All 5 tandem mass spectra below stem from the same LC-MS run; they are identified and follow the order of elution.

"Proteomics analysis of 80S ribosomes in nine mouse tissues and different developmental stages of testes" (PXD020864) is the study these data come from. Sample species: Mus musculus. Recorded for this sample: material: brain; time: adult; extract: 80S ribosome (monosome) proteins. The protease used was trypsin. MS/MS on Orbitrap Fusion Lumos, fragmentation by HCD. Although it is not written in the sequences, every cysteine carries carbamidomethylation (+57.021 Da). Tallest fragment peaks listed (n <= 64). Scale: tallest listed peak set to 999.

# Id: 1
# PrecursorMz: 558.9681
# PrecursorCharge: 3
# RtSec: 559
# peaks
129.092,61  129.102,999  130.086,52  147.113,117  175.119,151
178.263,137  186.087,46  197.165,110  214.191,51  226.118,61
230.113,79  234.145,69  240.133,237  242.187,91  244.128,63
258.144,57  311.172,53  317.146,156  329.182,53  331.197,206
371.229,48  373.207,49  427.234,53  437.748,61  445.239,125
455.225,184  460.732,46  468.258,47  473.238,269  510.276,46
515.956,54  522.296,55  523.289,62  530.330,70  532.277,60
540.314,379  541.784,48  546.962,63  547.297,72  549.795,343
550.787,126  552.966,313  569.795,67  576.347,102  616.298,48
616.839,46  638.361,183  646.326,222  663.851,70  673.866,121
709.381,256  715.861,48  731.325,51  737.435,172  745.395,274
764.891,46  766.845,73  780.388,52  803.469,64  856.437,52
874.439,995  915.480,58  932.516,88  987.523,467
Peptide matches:
1. EKANGTTVHVGIHPSK: confident, 99%
Matched intensity: 37%
Backbone bonds with an ion: 11 of 15
Marked peaks: 129.102: y(1)-H2O, 130.086: y(1)-NH3, 147.113: y(1), 226.118: y(4)-NH3++, 234.145: y(2), 240.133: b(2)-H2O, 258.144: b(2), 311.172: b(3)-H2O, 329.182: b(3), 331.197: y(3), 437.748: y(8)++, 460.732: b(9)-H2O++, 468.258: y(4), 510.276: b(10)-H2O++, 515.956: y(15)+++, 552.966: p-H2O+++, 616.839: y(12)++, 638.361: y(6), 663.851: b(13)-H2O++, 673.866: y(13)++, 709.381: y(14)++, 737.435: y(7), 764.891: b(15)++

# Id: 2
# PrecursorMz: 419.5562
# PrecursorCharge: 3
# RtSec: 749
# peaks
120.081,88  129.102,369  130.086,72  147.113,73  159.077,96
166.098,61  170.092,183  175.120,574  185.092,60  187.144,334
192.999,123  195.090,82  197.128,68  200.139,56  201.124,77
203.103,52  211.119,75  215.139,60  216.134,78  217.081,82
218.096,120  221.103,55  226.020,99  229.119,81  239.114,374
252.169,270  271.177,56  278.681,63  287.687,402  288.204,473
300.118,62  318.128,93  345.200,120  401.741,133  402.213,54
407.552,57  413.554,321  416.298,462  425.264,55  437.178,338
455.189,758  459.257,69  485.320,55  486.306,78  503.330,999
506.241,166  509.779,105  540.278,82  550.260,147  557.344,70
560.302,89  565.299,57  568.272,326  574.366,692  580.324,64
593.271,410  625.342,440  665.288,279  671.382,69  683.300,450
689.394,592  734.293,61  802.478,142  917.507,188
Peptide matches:
1. HTTDLDASKIR: confident, 99%
Matched intensity: 76%
Backbone bonds with an ion: 10 of 10
Taxon: Mus musculus
Marked peaks: 159.077: int AS, 175.120: y(1), 185.092: int TT-H2O, 200.139: y(3)-NH3++, 201.124: int DL-CO, 203.103: int TT, 211.119: a(2), 216.134: int SK, 217.081: int TD, 221.103: b(2)-H2O, 229.119: int DL, 239.114: b(2), 252.169: y(4)++, 271.177: y(2)-NH3, 278.681: y(5)-H2O++, 287.687: y(5)++, 288.204: y(2), 300.118: int TTD-H2O, 318.128: int TTD, 345.200: y(6)++, 401.741: y(7)++, 413.554: p-H2O+++, 416.298: y(3), 437.178: b(4)-H2O, 455.189: b(4), 459.257: y(8)++, 485.320: y(4)-H2O, 486.306: y(4)-NH3, 503.330: y(4), 509.779: y(9)++, 540.278: a(5), 550.260: b(5)-H2O, 557.344: y(5)-NH3, 560.302: y(10)++, 568.272: b(5), 574.366: y(5), 665.288: b(6)-H2O, 671.382: y(6)-H2O, 683.300: b(6), 689.394: y(6), 802.478: y(7), 917.507: y(8)

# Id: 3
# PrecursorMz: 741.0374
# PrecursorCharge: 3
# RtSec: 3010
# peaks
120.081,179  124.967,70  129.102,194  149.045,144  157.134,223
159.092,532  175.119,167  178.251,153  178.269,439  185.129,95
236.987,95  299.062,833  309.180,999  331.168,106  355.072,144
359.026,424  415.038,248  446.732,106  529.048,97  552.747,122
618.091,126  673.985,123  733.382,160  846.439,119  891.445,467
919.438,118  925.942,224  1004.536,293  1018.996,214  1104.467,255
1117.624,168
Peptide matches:
1. ALWCSDDKQILSADDKTVR: probable, 90%
Matched intensity: 38%
Backbone bonds with an ion: 7 of 18
Taxon: Mus musculus
Marked peaks: 157.134: a(2), 159.092: imm(W), 175.119: y(1), 185.129: b(2), 552.747: b(9)++, 733.382: y(6), 891.445: y(8), 925.942: y(16)++, 1004.536: y(9), 1018.996: y(17)++, 1104.467: b(9), 1117.624: y(10)

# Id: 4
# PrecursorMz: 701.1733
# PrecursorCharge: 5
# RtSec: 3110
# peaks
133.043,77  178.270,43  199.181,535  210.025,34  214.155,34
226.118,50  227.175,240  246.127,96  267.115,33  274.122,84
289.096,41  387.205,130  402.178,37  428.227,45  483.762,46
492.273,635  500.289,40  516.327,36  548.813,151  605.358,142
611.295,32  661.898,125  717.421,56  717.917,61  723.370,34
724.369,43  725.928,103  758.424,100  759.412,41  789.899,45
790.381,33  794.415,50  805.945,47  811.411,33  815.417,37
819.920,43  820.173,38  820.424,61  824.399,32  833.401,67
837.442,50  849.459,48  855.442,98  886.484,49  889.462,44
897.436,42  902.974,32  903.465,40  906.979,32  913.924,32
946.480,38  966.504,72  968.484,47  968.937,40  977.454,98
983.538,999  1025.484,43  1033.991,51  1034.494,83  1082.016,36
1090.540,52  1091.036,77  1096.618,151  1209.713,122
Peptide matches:
1. IICILSHPIKNTNDANSCQIIIPQNQVNRK: probable, 90%
Matched intensity: 76%
Backbone bonds with an ion: 13 of 29
Taxon: Mus musculus
Marked peaks: 133.043: imm(C(cam)), 199.181: a(2), 226.118: int PQ, 227.175: b(2), 246.127: int IC-CO, 274.122: int IC, 289.096: int CQ, 387.205: b(3), 402.178: int CQI, 483.762: y(8)-NH3++, 492.273: y(8)++, 500.289: b(4), 516.327: y(4), 548.813: y(9)++, 605.358: y(10)++, 661.898: y(11)++, 717.421: y(12)-NH3++, 717.917: y(12)-NH3++ isotope, 725.928: y(12)++, 758.424: y(6), 805.945: y(13)++, 837.442: b(15)-NH3++, 849.459: y(14)++, 886.484: y(7), 902.974: b(16)++, 946.480: b(17)++, 966.504: y(8)-NH3, 983.538: y(8), 1082.016: b(19)-NH3++, 1090.540: b(19)++, 1091.036: b(19)++ isotope, 1096.618: y(9), 1209.713: y(10)

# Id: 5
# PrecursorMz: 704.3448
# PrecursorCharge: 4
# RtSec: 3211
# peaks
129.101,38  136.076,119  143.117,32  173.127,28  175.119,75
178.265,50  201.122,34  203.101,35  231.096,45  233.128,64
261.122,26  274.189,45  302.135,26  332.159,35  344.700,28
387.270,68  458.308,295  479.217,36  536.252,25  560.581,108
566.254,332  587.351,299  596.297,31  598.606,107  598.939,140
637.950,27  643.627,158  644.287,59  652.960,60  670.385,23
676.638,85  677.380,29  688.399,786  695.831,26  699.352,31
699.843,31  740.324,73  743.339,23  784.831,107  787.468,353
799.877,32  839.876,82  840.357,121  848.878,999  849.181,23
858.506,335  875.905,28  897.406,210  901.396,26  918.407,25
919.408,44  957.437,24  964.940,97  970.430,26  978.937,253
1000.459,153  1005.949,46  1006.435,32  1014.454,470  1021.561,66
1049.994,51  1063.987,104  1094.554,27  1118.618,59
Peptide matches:
1. KGYFEDRRPSANCDPYAVTEAIVR: probable, 90%
Matched intensity: 82%
Backbone bonds with an ion: 11 of 23
Marked peaks: 136.076: imm(Y), 173.127: int VT-CO, 175.119: y(1), 201.122: int VT, 203.101: int TE-CO, 231.096: int TE, 233.128: int PY-CO, 261.122: int PY, 274.189: y(2), 302.135: int TEA, 332.159: b(3)-NH3, 344.700: y(6)++, 387.270: y(3), 458.308: y(4), 566.254: b(14)+++, 587.351: y(5), 598.606: b(15)+++, 598.939: b(15)+++ isotope, 652.960: b(16)+++, 670.385: y(6)-H2O, 676.638: b(17)+++, 688.399: y(6), 699.843: p-H2O++++, 740.324: b(6), 743.339: b(19)+++, 787.468: y(7), 839.876: b(14)-H2O++, 840.357: b(14)-NH3++, 848.878: b(14)++, 858.506: y(8), 897.406: b(15)++, 970.430: b(16)-NH3++, 978.937: b(16)++, 1005.949: b(17)-NH3++, 1014.454: b(17)++, 1021.561: y(9), 1063.987: b(18)++, 1118.618: y(10)